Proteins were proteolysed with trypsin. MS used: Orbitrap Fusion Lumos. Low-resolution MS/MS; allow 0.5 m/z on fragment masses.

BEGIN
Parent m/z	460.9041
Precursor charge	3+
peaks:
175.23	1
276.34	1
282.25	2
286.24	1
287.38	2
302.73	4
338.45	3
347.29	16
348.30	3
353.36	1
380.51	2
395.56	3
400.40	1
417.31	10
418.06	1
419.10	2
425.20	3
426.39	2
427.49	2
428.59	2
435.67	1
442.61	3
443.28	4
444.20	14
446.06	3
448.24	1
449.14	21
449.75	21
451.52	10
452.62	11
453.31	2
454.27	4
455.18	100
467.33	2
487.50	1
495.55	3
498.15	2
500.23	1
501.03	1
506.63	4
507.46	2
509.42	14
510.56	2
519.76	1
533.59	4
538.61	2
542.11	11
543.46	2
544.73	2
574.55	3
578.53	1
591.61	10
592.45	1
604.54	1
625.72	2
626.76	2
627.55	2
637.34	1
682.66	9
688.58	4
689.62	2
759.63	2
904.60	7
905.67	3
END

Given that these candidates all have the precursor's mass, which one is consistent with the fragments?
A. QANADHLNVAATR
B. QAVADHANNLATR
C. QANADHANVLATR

B fits best. Compare the matched b and y ions: 8 for A, 13 for B and 7 for C.

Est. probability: 0.99
Assigned peaks: 302.73 [b6-H2O²⁺] | 347.29 [y3 or b7²⁺] | 443.28 [y4-NH3] | 449.14 [y8²⁺] | 452.62 [b9-H2O²⁺ or b9-NH3²⁺] | 455.18 [precursor-H2O³⁺] | 542.11 [y10²⁺] | 591.61 [y11²⁺]